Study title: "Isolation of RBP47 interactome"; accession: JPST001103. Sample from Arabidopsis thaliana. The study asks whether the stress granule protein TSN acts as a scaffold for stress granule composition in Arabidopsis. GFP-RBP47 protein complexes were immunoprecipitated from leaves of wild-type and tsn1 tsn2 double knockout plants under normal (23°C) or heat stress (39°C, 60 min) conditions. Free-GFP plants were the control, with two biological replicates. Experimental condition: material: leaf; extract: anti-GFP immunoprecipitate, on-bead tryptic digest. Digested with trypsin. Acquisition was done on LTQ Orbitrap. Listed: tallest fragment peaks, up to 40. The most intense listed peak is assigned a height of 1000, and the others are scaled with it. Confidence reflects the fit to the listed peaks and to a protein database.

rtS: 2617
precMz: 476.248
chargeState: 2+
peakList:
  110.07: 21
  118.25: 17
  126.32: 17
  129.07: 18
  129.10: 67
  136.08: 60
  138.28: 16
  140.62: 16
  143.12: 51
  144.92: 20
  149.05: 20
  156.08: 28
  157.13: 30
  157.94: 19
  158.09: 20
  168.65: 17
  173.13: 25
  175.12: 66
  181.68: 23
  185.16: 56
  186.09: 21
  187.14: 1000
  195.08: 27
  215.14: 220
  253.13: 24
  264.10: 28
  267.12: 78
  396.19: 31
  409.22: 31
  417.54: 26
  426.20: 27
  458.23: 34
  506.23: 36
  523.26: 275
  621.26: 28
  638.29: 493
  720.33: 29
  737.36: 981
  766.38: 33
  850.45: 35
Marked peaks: 175.12 (y1 +R) | 409.22 (y3 +AY) | 523.26 (y4 +N) | 638.29 (y5 +D) | 737.36 (y6 +V) | 850.45 (y7 +L) | 215.14 (b2 +TL) | 158.09 (y1-17) | 506.23 (y4-17) | 621.26 (y5-17) | 720.33 (y6-17) | 187.14 (a2) | 186.09 (internal-NA) | 136.08 (imm. Y)
Best hit: TLVDNAYR
Match probability: 0.99
Alternative assignments: none found
Theoretical neutral mass: 950.4821 Da; Share of listed intensity explained: 81%